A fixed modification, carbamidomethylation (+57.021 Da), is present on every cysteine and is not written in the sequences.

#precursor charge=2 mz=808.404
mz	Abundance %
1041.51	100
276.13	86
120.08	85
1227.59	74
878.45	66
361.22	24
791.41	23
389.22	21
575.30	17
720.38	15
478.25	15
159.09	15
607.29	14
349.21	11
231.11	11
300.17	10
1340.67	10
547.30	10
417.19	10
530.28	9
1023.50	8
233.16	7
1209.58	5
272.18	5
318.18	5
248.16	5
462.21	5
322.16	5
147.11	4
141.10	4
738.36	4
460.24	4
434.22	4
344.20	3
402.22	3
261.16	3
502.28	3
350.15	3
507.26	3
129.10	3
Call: AGFLWYSALEETTK
Confidence: secure
Share of listed intensity explained: 92%; Cleavages seen: 11 of 13; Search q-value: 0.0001; Species: Synechocystis sp.; Order not fixed by the main ion series: A1-F3
Matched peaks: {"Imm-F": 120.08, "y1-H2O": 129.10, "y1": 147.11, "Imm-W": 159.09, "int(FL-CO)": 233.16, "y2": 248.16, "int(FL)": 261.16, "int(LW-CO)": 272.18, "b3": 276.13, "int(LW)": 300.17, "int(GFL)": 318.18, "int(WY-CO)": 322.16, "y3": 349.21, "int(WY)": 350.15, "a4": 361.22, "b4": 389.22, "y4-H2O": 460.24, "y4": 478.25, "a5": 547.30, "b5": 575.30, "y5": 607.29, "y6": 720.38, "b6": 738.36, "y7": 791.41, "y8": 878.45, "y9-H2O": 1023.50, "y9": 1041.51, "y10-H2O": 1209.58, "y10": 1227.59, "y11": 1340.67}

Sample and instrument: The sample was obtained from Synechocystis sp. PCC 6803 substr. GT-I. Recorded for this sample: strain: PCC 6803 substrain GT-I; material: cells; medium: BG-11; setting: turbidostat photobioreactor, artificial day-night light regime, 7% CO2. Peptides were produced with trypsin as the protease. Instrument = Q Exactive HF; fragmentation = HCD.